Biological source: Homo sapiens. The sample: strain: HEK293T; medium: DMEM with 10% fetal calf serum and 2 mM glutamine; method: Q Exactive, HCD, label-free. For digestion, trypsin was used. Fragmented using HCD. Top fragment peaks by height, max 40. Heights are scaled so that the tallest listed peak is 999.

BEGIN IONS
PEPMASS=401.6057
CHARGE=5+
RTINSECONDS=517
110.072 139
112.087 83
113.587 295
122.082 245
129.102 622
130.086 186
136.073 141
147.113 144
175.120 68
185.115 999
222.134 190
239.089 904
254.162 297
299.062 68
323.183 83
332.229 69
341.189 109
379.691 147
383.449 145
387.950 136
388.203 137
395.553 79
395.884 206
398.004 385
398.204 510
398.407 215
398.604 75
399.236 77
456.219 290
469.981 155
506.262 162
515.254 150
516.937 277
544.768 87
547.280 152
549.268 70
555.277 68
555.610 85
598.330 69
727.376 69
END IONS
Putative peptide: RPSDSSRPKEHEHEGKK, probability 99%
Mods: none
Calculated monoisotopic mass: 2002.9933 Da
Error: -0.6 ppm
Backbone bonds with an ion: 9 of 16
Protein match: SNW domain-containing protein 1 (SNW1, Q13573)
Protein positions: 516-532
Species: Homo sapiens
Measured neutral mass: 2002.992 Da
Order not fixed by the main ion series: R1-P2, S5-K9, E10-H11, G15-K16
Fragment ions: 110.072 (immonium H) | 112.087 (immonium R-17) | 129.102 (y1-18) | 130.086 (y1-17) | 147.113 (y1) | 222.134 (y4-18(2+)) | 254.162 (b2) | 323.183 (b3-18) | 332.229 (y3) | 341.189 (b3) | 398.004 (p-18(5+)) | 398.204 (p-17(5+)) | 398.407 (p-17(5+) iso1) | 398.604 (p-17(5+) iso2) | 456.219 (b4) | 506.262 (b9(2+)) | 515.254 (b13(3+)) | 516.937 (y13(3+)) | 555.277 (y14(3+)) | 555.610 (y14(3+) iso1) | 598.330 (y5) | 727.376 (y6)